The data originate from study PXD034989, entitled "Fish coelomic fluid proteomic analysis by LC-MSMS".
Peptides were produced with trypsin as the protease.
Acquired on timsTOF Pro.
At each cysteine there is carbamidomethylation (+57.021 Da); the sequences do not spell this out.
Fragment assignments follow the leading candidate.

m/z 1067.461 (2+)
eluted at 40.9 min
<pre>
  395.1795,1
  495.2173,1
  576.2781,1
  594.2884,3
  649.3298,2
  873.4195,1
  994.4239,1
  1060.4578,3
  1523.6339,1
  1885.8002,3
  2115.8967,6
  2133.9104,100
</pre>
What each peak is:
| m/z | ion |
|---|---|
| 649.3298 | y6 |
| 873.4195 | y8 +SH |
| 1885.8002 | y17 |
| 994.4239 | b18^2 |
| 495.2173 | b4-18 |
| 594.2884 | b5-18 |
| 2133.9104 | prec |
Possible identities: {"FTYTVSEDGCTSHTGTWGK": 0.60}
Precursor neutral mass: 2132.907 Da